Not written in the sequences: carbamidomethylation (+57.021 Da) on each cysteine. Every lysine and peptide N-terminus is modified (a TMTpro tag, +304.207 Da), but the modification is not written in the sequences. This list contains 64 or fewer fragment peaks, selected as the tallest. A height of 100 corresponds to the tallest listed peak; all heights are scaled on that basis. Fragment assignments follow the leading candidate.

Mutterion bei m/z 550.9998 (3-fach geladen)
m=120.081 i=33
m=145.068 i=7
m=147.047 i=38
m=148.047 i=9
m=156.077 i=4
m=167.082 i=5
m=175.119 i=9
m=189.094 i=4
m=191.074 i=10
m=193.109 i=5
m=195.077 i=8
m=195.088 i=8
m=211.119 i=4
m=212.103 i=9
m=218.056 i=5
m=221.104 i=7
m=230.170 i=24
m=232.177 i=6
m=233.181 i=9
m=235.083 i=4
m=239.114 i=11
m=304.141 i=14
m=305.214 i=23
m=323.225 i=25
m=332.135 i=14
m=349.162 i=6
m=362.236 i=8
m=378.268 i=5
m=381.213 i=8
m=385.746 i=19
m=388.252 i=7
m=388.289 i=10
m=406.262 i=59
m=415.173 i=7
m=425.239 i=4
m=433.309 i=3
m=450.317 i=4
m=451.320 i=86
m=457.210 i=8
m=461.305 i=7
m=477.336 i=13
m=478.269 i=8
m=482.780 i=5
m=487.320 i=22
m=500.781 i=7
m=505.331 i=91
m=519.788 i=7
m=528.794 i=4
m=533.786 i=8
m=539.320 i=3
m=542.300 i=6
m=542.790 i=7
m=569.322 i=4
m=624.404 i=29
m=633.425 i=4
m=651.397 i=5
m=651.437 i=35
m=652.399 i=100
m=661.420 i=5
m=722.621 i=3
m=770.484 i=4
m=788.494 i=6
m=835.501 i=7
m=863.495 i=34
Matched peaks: {"y1 +K": 451.32, "y3 +TV": 651.44, "y4 +H": 788.49, "b1 +T": 406.26, "b2 +V": 505.33, "b3 +F": 652.40, "b5 +PN": 863.50, "b6²⁺ +H": 500.78, "y1-H2O": 433.31, "y3-H2O": 633.43, "y4-H2O": 770.48, "y4-H2O²⁺": 385.75, "b2-H2O": 487.32, "b7-H2O²⁺": 542.30, "b7-NH3²⁺": 542.79, "a1": 378.27, "a2": 477.34, "a3": 624.40, "a5": 835.50, "int(HT-CO)": 211.12, "int(PN)": 212.10, "int(HT-H2O)": 221.10, "int(HT)": 239.11, "int(PNH)": 349.16, "imm F": 120.08, "whole tag": 305.21}
Leading candidate: TVFPNHTVK [0.98]
PTMs: only the fixed ones
Formula: C64[13C]14H125N15[15N]4O19
From protein: AT-rich interactive domain-containing protein 2 (Arid2, E9Q7E2)
Residues: 573-581
Species: Mus musculus
Measured neutral mass: 1649.978 Da
Order not fixed by the main ion series: P4-N5, T7-V8

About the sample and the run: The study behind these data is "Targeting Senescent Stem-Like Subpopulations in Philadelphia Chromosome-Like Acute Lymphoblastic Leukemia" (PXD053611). Sample species: Mus musculus. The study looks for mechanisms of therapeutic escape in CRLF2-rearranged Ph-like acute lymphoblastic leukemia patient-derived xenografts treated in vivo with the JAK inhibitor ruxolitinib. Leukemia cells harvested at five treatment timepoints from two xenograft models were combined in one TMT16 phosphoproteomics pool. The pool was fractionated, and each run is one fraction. Experimental condition: run type: fraction series; material: leukemia cells from xenograft; health: CRLF2-rearranged Ph-like B-cell acute lymphoblastic leukemia; treatment: ruxolitinib in vivo; extract: TiO2 phosphopeptide enrichment; mixed channels: ruxolitinib 0, 3, 7, 28, 56 days in two xenograft models; fraction: 17. Digested with trypsin. Instrument = Q Exactive HF; fragmentation = HCD.